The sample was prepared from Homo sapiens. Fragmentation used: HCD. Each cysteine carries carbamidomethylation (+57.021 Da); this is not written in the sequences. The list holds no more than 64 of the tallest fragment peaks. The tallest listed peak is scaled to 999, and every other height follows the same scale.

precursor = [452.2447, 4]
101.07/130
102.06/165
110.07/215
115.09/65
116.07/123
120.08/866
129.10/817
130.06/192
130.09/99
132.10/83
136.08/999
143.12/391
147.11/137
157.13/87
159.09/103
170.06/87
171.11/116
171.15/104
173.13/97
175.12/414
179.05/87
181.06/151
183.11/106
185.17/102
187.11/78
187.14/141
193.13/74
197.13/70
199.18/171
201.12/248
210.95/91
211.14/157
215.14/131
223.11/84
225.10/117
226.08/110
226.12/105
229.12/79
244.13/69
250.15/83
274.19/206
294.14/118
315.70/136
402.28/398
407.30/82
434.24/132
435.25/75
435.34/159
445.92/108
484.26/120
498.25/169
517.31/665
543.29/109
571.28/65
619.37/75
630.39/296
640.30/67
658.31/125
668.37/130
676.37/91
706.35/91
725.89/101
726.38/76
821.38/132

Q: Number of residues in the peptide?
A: A total of 15 residues.

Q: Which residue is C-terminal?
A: R (arginine).

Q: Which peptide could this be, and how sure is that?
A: QNLN(deam)DRLASYLDKVR
Match probability: 0.90
Other possibilities: nothing close

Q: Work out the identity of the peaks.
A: 136.08 = immonium Y, 517.31 = y4, 175.12 = y1, 402.28 = y3, 630.39 = y5, 274.19 = y2, 498.25 = b9-H2O++, 315.70 = y5++, 668.37 = y11++, 101.07 = a1, 484.26 = y12+++, 225.10 = b2-H2O, 226.08 = b2-NH3, 445.92 = y11+++, 725.89 = y12++, 250.15 = y4-H2O++, 193.13 = y3-NH3++